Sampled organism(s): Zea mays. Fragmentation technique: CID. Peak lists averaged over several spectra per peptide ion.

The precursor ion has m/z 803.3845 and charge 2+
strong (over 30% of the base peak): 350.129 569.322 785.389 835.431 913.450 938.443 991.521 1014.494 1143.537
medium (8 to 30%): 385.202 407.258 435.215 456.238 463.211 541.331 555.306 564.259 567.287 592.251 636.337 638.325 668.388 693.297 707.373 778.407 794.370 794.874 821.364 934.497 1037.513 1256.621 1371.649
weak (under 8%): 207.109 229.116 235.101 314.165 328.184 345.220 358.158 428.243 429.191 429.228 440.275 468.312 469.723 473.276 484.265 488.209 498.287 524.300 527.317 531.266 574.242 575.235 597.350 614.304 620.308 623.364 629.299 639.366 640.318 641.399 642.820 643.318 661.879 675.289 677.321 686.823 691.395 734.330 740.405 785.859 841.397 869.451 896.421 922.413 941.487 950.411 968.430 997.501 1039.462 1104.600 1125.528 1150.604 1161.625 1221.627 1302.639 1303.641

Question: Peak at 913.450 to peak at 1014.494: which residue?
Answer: Between the peaks lies a gap of 101.044, matching threonine (T), for which the residue mass is 101.048.

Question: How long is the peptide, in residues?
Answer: Peptide length = 13 residues.

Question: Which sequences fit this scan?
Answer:
* YADLETQFAC[Carbamidomethyl]FLK - near certain

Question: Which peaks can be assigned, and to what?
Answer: 207.109 = a2, 229.116 = DL internal, 235.101 = b2, 350.129 = b3, 358.158 = DLE internal, 407.258 = y3, 429.191 = ADLE internal, 435.215 = a4, 463.211 = b4, 564.259 = a5, 567.287 = y4, 574.242 = b5-H2O, 575.235 = b5-H2O M+1, 592.251 = b5, 620.308 = y10-NH3++, 638.325 = y5, 675.289 = b6-H2O, 677.321 = y11-H2O++, 693.297 = b6, 785.389 = y6, 794.370 = p-H2O++, 794.874 = p-NH3++, 821.364 = b7, 896.421 = y7-NH3, 913.450 = y7, 950.411 = b8-H2O, 968.430 = b8, 1014.494 = y8, 1039.462 = b9, 1125.528 = y9-H2O, 1143.537 = y9, 1256.621 = y10, 1371.649 = y11

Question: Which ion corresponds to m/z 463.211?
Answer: What appears at m/z 463.211 is b4, namely the first 4 residues (YADL), charge 1+.

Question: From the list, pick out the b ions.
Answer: b2, b3, b4, b5, b6, b7, b8 and b9.

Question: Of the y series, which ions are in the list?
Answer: y3, y4, y5, y6, y7, y8, y9, y10 and y11.